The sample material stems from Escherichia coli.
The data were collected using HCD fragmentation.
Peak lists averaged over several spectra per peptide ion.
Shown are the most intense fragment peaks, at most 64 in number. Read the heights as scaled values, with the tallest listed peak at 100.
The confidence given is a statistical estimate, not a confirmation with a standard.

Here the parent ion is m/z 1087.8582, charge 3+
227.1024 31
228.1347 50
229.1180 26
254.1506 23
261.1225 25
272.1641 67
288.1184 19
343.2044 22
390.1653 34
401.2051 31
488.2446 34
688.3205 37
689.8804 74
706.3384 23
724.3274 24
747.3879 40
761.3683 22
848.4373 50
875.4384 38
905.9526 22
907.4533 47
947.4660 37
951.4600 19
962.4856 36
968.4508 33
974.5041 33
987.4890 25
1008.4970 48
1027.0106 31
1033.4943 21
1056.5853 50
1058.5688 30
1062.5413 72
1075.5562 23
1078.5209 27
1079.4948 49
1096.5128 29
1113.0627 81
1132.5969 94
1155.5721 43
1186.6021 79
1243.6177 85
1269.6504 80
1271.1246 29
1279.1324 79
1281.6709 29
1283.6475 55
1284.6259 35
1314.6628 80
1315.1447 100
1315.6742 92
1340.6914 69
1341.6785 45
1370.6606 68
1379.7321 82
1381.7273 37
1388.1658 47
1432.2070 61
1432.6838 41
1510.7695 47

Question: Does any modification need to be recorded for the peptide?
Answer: Yes; malonylation on S4.

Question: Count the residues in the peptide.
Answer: It contains 30 residues.

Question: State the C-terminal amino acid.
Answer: Arginine, R.

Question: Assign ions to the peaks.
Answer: 272.1641 y2 | 343.2044 y3 | 747.3879 y6 | 875.4384 y7 | 974.5041 y8 | 1075.5562 y9 | 1132.5969 y10 | 1269.6504 y11 | 1340.6914 y12 | 1510.7695 y14 | 848.4373 y16(2+) | 905.9526 y17(2+) | 962.4856 y18(2+) | 1027.0106 y19(2+) | 1062.5413 y20(2+) | 1113.0627 y21(2+) | 1186.6021 y22(2+) | 1243.6177 y23(2+) | 1279.1324 y24(2+) | 1314.6628 y25(2+) | 1388.1658 y26(2+) | 1058.5688 y9-17 | 228.1347 int. VQ | 229.1180 int. LD | 1315.1447 y25(2+) isotope | 1341.6785 y12 isotope

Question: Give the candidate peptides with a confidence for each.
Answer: LAES[+86.0004]FAANFTAELDNAGLAHGTVQWFAAPR
Match probability: 99%